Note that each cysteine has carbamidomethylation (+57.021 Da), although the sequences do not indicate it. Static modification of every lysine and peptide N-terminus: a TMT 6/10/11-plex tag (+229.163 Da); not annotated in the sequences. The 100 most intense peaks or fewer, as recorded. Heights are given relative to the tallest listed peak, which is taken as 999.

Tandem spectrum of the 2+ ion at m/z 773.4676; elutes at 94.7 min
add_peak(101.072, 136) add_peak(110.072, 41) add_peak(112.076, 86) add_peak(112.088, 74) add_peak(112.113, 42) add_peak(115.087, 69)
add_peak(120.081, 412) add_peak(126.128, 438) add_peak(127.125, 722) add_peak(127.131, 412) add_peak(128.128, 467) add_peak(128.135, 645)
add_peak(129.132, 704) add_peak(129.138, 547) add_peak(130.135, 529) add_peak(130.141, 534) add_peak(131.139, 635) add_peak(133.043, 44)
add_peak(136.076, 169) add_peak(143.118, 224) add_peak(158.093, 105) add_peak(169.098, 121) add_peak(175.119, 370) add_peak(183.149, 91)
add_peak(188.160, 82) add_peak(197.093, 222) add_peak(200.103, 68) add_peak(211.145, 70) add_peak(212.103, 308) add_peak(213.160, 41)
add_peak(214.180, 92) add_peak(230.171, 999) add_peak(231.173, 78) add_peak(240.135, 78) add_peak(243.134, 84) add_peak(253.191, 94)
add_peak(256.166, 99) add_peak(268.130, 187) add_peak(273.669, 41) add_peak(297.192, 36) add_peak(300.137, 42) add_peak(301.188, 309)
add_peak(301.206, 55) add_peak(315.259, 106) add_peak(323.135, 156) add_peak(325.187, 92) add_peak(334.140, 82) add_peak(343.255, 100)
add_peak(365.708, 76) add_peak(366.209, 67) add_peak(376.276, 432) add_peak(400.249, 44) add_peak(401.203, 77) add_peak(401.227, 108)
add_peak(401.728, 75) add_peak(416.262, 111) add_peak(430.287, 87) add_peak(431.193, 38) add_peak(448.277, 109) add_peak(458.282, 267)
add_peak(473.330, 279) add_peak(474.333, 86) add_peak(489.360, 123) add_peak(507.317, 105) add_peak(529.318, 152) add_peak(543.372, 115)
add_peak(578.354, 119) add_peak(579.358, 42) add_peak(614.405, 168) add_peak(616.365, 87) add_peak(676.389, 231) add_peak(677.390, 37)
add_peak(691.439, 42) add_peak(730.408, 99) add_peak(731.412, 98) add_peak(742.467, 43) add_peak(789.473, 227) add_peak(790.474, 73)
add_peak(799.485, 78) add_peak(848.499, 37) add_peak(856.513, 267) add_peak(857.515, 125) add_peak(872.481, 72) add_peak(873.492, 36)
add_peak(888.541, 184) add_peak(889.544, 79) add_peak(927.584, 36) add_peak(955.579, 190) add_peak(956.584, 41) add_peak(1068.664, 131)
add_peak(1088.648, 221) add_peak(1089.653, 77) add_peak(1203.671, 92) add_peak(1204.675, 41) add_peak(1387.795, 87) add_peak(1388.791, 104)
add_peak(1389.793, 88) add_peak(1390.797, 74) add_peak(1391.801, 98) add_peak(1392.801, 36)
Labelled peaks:
y1 175.119
y3 416.262
y9 1088.648
y10 1203.671
b1 343.255
b2 458.282
b3 529.318
b4 676.389
b5 789.473
b6 888.541
y1-NH3 158.093
a1 315.259
a2 430.287
int(DAF) 334.140
imm. Q 101.072
imm. R-NH3 112.088
imm. F 120.081
cleaved tag 230.171
reporter 126.128
reporter 127.125
reporter 127.131
reporter 128.128
reporter 128.135
reporter 129.132
reporter 129.138
reporter 130.135
reporter 130.141
reporter 131.139
cleaved tag 13C 231.173
b4 13C 677.390
b5 13C 790.474
b6 13C 889.544
y9 13C 1089.653
y10 13C 1204.675
Proposed sequence: LDAFLVLEQLR, probability 0.99
Theoretical neutral mass: 1544.9129 Da
Taxon: Mus musculus
Measured neutral mass: 1544.921 Da

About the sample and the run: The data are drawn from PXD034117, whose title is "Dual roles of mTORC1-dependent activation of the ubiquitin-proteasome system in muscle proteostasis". The biological material was derived from Mus musculus. Experimental condition: material: skeletal muscle. The enzyme used for digestion was trypsin. Instrument used: Q Exactive HF.